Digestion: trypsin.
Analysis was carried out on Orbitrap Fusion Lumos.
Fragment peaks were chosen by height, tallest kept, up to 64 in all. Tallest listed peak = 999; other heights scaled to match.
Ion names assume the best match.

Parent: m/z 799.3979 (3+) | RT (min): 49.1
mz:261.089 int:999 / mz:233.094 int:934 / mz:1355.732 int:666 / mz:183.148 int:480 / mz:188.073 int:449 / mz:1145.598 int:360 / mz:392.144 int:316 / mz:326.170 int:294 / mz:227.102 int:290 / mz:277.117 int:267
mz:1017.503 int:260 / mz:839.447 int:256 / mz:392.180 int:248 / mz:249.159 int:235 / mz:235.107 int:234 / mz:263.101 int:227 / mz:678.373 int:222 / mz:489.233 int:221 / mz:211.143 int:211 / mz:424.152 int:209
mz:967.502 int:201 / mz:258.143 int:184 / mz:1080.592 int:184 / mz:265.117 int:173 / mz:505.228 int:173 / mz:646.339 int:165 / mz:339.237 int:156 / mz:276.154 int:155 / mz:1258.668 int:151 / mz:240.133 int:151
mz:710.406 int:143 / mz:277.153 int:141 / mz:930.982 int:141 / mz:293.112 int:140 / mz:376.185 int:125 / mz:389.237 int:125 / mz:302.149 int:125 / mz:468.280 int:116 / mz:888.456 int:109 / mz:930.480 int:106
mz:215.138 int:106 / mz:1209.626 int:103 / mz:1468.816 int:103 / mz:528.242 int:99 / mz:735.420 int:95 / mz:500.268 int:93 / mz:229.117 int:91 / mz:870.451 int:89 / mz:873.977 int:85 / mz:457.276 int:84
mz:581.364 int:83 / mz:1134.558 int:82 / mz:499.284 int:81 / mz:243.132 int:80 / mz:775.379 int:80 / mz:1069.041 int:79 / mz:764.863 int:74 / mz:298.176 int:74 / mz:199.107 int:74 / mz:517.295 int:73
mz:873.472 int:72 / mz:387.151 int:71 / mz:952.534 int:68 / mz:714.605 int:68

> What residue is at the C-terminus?
Lysine, K.

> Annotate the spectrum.
183.15	internal-LP-CO
211.14	internal-LP
215.14	internal-EL-CO
229.12	internal-LD
233.09	a2
235.11	internal-DF-CO
243.13	internal-EL
249.16	internal-YL-CO
258.14	y2-H2O
261.09	b2
263.10	internal-DF
265.12	internal-EY-CO
276.15	y2
277.12	internal-FE
277.15	internal-YL
293.11	internal-EY
339.24	internal-PIK
376.19	internal-LDF
387.15	internal-EEQ
389.24	y3
392.14	internal-DFE
392.18	internal-YLD
424.15	b3
468.28	internal-PIKE
499.28	y4-H2O
500.27	y4-NH3
505.23	internal-LDFE
517.30	y4
581.36	internal-PIKEL
646.34	y5
678.37	y11 2+
710.41	internal-PIKELE
775.38	y6
870.45	y7-H2O
888.46	y7
930.48	y15 2+
930.98	y15 2+ 13C
1017.50	y8
1145.60	y9
1355.73	y11
1468.82	y12

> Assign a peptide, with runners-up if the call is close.
* MEYLDFELPIKELEEQLEK, probability 99%

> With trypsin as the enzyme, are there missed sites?
Total missed: 1 (after K11).

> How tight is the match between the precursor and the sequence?
The calculated m/z equals 799.4029; accordingly, the error equals -6.3 ppm.